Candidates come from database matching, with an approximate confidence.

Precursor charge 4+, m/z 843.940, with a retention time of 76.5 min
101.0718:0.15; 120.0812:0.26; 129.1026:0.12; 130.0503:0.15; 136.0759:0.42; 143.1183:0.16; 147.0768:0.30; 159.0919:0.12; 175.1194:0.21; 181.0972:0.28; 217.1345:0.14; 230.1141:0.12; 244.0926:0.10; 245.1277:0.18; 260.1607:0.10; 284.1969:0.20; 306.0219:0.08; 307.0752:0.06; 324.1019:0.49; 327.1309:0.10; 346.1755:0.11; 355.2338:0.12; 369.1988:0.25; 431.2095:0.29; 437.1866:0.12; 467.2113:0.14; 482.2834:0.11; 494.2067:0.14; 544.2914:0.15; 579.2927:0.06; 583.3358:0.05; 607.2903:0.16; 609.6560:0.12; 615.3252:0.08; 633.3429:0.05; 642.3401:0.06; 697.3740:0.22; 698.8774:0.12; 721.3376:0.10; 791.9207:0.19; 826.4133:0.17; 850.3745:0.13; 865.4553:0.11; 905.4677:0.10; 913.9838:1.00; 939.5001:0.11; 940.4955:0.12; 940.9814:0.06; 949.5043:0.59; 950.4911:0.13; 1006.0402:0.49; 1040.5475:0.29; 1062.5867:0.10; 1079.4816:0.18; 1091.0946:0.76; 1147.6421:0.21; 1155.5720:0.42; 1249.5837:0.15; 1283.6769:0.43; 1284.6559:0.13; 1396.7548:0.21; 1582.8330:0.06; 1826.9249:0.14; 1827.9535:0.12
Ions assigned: 175.1194 = y1, 369.1988 = y3, 482.2834 = y4, 583.3358 = y5, 697.3740 = y6, 826.4133 = y7, 939.5001 = y8, 1040.5475 = y9, 1155.5720 = y10, 1283.6769 = y11, 642.3401 = y11++, 1396.7548 = y12, 698.8774 = y12++, 1582.8330 = y13, 791.9207 = y13++, 865.4553 = y14++, 913.9838 = y15++, 609.6560 = y15+++, 949.5043 = y16++, 633.3429 = y16+++, 1006.0402 = y17++, 1062.5867 = y18++, 1091.0946 = y19++, 1147.6421 = y20++, 324.1019 = b2, 437.1866 = b3, 494.2067 = b4, 607.2903 = b5, 721.3376 = b6, 850.3745 = b7, 1079.4816 = b9, 1249.5837 = b11, 905.4677 = y15-NH3++, 940.4955 = y16-H2O++, 940.9814 = y16-NH3++, 579.2927 = a5, 217.1345 = int PF-CO, 230.1141 = int TQ, 244.0926 = int NE, 245.1277 = int PF, 284.1969 = int IGL, 355.2338 = int GIIA, 431.2095 = int PFW, 544.2914 = int PFWL, 101.0718 = imm Q, 120.0812 = imm F, 136.0759 = imm Y, 159.0919 = imm W
Call: YC(+57.02)IGLNETQLGIIAPFWLKDTLENTIGHR [very strong, 99%]
Mods: carbamidomethylation on C2
Calculated mass: 3371.7336 Da
Explained intensity: 83%
Source protein: Enoyl-CoA delta isomerase 1, mitochondrial (ECI1, P42126)
Taxon: Homo sapiens
Precursor neutral mass: 3371.731 Da
Order not shown by the fragments: Y1-C2, T8-Q9, G27-H28

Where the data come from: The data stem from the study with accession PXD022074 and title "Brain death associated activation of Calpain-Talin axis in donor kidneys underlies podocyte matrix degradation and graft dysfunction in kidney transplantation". organism=Homo sapiens. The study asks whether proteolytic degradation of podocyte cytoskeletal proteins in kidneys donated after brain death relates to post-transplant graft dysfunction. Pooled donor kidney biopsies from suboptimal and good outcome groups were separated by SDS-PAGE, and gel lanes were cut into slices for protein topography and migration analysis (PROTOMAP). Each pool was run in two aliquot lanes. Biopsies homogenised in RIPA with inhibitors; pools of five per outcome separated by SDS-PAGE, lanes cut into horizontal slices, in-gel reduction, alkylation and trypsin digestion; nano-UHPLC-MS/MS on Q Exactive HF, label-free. The sample: run type: fraction series; material: kidney cortex biopsy, pooled; fraction: gel slice 18. Enzyme: trypsin. Data acquired on Q Exactive HF.